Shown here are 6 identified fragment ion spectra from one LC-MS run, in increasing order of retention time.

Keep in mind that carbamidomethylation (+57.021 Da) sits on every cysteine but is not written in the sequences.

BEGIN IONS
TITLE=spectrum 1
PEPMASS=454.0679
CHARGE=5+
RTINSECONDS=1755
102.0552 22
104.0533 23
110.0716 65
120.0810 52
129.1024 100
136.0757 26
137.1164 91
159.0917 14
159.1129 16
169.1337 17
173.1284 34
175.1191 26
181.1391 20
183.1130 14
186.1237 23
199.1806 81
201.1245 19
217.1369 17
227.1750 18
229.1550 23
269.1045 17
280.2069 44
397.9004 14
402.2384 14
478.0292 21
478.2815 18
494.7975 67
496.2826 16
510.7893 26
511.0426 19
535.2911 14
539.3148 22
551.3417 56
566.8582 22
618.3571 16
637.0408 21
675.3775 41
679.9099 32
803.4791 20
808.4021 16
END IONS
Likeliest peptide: LLMHGKEVGSIIGKKGESVKR [high]
PTMs: none | Bonds covered: 9 of 20 | Order not shown by the fragments: H4-V8, G9-I11, G13-K14, E17-K20
Fragment annotation:
| m/z | ion |
|---|---|
| 102.0552 | immonium E |
| 104.0533 | immonium M |
| 110.0716 | immonium H |
| 175.1191 | y(1) |
| 199.1806 | a(2) |
| 227.1750 | b(2) |
| 402.2384 | y(7)^2+ |
| 494.7975 | y(9)^2+ |
| 551.3417 | y(10)^2+ |
| 618.3571 | y(5) |
| 637.0408 | y(18)^3+ |
| 675.3775 | y(6) |
| 679.9099 | y(13)^2+ |
| 803.4791 | y(7) |

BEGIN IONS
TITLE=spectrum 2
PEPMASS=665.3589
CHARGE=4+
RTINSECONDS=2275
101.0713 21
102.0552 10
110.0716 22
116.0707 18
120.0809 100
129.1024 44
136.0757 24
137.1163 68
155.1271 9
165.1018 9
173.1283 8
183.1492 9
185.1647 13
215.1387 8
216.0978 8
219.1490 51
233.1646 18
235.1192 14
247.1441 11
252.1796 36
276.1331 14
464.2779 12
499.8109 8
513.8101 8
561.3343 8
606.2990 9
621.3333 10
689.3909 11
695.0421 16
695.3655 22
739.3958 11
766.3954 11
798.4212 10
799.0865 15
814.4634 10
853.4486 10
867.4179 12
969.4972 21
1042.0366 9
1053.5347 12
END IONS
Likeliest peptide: VFQSLPHENKPLTLSNYQTNKAK as its M+1 isotope [high]
PTMs: none | Bonds covered: 7 of 22 | Order not shown by the fragments: Q3-L5, P6-K10, P11-L14, S15-Y17, T19-K23
Fragment annotation:
| m/z | ion |
|---|---|
| 101.0713 | immonium Q |
| 102.0552 | immonium E |
| 110.0716 | immonium H |
| 120.0809 | immonium F |
| 129.1024 | y(1)-H2O |
| 136.0757 | immonium Y |
| 219.1490 | a(2) |
| 247.1441 | b(2) |
| 561.3343 | y(5) |
| 606.2990 | int PHENK |
| 689.3909 | y(6) |
| 695.0421 | y(18)^3+ |
| 739.3958 | y(13)^2+ |
| 853.4486 | y(22)^3+ |
| 1042.0366 | y(18)^2+ |
| 1053.5347 | y(9) |

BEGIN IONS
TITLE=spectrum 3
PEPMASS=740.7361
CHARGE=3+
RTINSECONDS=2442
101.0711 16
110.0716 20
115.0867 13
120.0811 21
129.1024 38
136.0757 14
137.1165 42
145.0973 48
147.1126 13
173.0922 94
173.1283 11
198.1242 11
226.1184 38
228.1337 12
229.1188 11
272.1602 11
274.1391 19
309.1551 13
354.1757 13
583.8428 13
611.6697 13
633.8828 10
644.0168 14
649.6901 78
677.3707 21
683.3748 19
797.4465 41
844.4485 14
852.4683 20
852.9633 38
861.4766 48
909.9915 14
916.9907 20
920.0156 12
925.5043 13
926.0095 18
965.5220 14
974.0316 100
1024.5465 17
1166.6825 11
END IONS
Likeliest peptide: TATPQQAQEVHEKLRGWLK [high]
PTMs: none | Bonds covered: 7 of 18 | Order not shown by the fragments: T1-A2, A7-V10, H11-L18
Fragment annotation:
| m/z | ion |
|---|---|
| 101.0711 | immonium Q |
| 110.0716 | immonium H |
| 129.1024 | y(1)-H2O |
| 145.0973 | a(2) |
| 147.1126 | y(1) |
| 173.0922 | b(2) |
| 198.1242 | int PQ-CO |
| 226.1184 | int PQ |
| 229.1188 | int EV |
| 274.1391 | b(3) |
| 354.1757 | int PQQ |
| 583.8428 | y(9)^2+ |
| 649.6901 | y(16)^3+ |
| 683.3748 | y(17)^3+ |
| 797.4465 | y(13)^2+ |
| 852.4683 | y(14)-H2O^2+ |
| 852.9633 | y(14)-NH3^2+ |
| 861.4766 | y(14)^2+ |
| 916.9907 | y(15)-NH3^2+ |
| 925.5043 | y(15)^2+ |
| 926.0095 | y(15)^2+ iso1 |
| 965.5220 | y(16)-NH3^2+ |
| 974.0316 | y(16)^2+ |
| 1024.5465 | y(17)^2+ |
| 1166.6825 | y(9) |

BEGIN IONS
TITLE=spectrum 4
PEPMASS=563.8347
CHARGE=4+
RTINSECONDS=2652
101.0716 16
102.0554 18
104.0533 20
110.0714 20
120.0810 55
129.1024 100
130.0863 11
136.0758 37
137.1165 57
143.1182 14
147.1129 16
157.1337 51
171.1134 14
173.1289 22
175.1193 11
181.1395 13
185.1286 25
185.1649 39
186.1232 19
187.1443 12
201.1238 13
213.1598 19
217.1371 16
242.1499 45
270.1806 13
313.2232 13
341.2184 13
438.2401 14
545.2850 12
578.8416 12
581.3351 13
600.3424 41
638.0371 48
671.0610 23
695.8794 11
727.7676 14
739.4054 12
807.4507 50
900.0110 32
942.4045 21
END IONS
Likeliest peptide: AGLVIGKGGETIKQLQERAGVK [high]
PTMs: none | Bonds covered: 8 of 21 | Order not shown by the fragments: G2-L3, G8-I12, K13-V21
Fragment annotation:
| m/z | ion |
|---|---|
| 101.0716 | a(2) |
| 102.0554 | immonium E |
| 129.1024 | y(1)-H2O |
| 130.0863 | y(1)-NH3 |
| 147.1129 | y(1) |
| 242.1499 | b(3) |
| 270.1806 | int GLV |
| 313.2232 | a(4) |
| 341.2184 | b(4) |
| 578.8416 | y(10)^2+ |
| 581.3351 | y(16)^3+ |
| 600.3424 | y(17)^3+ |
| 638.0371 | y(18)^3+ |
| 671.0610 | y(19)^3+ |
| 727.7676 | y(21)^3+ |
| 807.4507 | y(15)^2+ |
| 900.0110 | y(17)^2+ |

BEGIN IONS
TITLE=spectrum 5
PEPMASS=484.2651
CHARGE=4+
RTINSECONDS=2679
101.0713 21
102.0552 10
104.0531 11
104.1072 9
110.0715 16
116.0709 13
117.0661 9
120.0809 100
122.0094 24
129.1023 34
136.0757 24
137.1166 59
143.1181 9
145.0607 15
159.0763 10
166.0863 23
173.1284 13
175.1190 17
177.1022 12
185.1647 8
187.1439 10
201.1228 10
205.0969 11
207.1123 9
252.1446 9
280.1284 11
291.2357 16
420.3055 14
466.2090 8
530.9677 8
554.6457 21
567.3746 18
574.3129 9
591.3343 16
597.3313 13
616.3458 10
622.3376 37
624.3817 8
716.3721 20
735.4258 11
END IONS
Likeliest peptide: SGQAAARDIVQFVPYRR [high]
PTMs: none | Bonds covered: 5 of 16 | Order not shown by the fragments: S1-G2, A5-V13, P14-R16
Fragment annotation:
| m/z | ion |
|---|---|
| 101.0713 | immonium Q |
| 117.0661 | a(2) |
| 120.0809 | immonium F |
| 136.0757 | immonium Y |
| 145.0607 | b(2) |
| 175.1190 | y(1) |
| 530.9677 | y(13)^3+ |
| 554.6457 | y(14)^3+ |
| 574.3129 | y(4)-NH3 |
| 591.3343 | y(4) |
| 597.3313 | y(15)^3+ |

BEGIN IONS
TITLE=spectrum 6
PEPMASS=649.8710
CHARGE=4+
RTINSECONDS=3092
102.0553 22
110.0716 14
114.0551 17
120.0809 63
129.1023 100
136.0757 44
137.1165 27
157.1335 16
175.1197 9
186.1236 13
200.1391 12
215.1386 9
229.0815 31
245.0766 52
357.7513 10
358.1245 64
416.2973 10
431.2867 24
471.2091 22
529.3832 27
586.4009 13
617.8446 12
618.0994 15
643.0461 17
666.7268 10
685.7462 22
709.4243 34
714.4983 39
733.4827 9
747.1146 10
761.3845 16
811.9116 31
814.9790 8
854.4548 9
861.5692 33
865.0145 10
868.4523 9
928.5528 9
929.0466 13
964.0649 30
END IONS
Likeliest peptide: [Acetyl]-ADEIAKAQVARPGGDTIFGKIIRK [very high]
PTMs: acetylation on the N-terminus | Bonds covered: 14 of 23 | Order not shown by the fragments: Q8-V9, A10-D15, G19-K20, I22-K24
Fragment annotation:
| m/z | ion |
|---|---|
| 102.0553 | immonium E |
| 114.0551 | b(1) |
| 120.0809 | immonium F |
| 129.1023 | y(1)-H2O |
| 186.1236 | int GK |
| 200.1391 | y(3)-NH3^2+ |
| 215.1386 | int TI |
| 229.0815 | b(2) |
| 245.0766 | int DE |
| 357.7513 | y(6)^2+ |
| 358.1245 | b(3) |
| 416.2973 | y(3) |
| 431.2867 | y(7)^2+ |
| 471.2091 | b(4) |
| 529.3832 | y(4) |
| 643.0461 | y(18)^3+ |
| 685.7462 | y(19)^3+ |
| 709.4243 | y(20)^3+ |
| 714.4983 | y(6) |
| 747.1146 | y(21)^3+ |
| 761.3845 | b(15)^2+ |
| 811.9116 | b(16)^2+ |
| 814.9790 | y(15)^2+ |
| 861.5692 | y(7) |
| 868.4523 | b(17)^2+ |
| 928.5528 | y(17)^2+ |
| 929.0466 | y(17)^2+ iso1 |
| 964.0649 | y(18)^2+ |

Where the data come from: Species: Homo sapiens. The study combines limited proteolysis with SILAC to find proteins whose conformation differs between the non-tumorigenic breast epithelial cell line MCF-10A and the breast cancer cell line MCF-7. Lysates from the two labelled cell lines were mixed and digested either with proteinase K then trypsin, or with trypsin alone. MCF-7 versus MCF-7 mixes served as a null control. Recorded for this sample: strain: MCF-7; material: cell lysate; method: SILAC, Q Exactive; silac pair: MCF-7 vs MCF-7 control. Peptides were generated by digestion with trypsin. Fragment ions were generated by HCD.